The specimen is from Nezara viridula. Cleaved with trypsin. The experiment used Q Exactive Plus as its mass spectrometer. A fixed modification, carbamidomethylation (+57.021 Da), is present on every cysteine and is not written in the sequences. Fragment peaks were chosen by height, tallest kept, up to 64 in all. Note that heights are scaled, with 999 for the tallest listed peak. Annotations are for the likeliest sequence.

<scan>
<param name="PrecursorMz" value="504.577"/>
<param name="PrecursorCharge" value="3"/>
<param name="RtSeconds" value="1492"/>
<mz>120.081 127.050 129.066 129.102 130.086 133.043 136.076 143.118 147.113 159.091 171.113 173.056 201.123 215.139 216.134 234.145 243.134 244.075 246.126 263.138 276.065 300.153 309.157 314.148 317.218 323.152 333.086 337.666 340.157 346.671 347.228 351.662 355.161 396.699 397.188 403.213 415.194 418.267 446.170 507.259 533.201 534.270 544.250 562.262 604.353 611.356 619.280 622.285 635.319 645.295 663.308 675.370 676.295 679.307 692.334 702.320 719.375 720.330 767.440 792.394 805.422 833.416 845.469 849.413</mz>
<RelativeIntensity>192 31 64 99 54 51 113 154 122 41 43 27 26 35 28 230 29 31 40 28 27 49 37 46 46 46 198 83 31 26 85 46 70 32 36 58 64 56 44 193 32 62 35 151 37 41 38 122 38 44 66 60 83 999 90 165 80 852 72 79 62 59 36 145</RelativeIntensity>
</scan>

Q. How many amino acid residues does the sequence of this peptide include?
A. Residues: 13.

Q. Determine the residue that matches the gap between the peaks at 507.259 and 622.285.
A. The step is 115.026; aspartate (D) has residue mass 115.027 and matches it.

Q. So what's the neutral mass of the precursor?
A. 1510.709 Da, the result of (m/z minus 1.00728) times 3.

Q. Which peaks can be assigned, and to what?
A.
| m/z | ion |
|---|---|
| 679.307 | y6 |
| 720.330 | b6 |
| 234.145 | y2 |
| 333.086 | int. GDC |
| 507.259 | y4 |
| 120.081 | Imm-F |
| 702.320 | b6-H2O |
| 143.118 | int. GL-CO |
| 562.262 | b4 |
| 849.413 | y8 |
| 622.285 | y5 |
| 147.113 | y1 |
| 129.102 | y1-H2O |
| 692.334 | a6 |
| 347.228 | y3 |
| 792.394 | y7 |
| 663.308 | b5 |
| 415.194 | b3 |
| 534.270 | a4 |
| 805.422 | a7 |
| 833.416 | b7 |
| 130.086 | y1-NH3 |
| 133.043 | Imm-C(cam) |
| 323.152 | b5-H2O^2 |
| 351.662 | b6-H2O^2 |
| 645.295 | b5-H2O |
| 446.170 | int. LGDC |
| 171.113 | int. GL |
| 544.250 | b4-H2O |
| 396.699 | y7^2 |
| 340.157 | y6^2 |
| 216.134 | y2-H2O |
| 276.065 | int. DC |
| 173.056 | int. GD |
| 201.123 | int. IS |

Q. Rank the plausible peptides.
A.
1) EREFTGLGDCISK [99%]

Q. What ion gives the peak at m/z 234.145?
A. m/z: 234.145 | Ion: y2 | Description: the last 2 residues (SK), charge 1+

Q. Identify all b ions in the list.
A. b3, b4, b5, b6 and b7.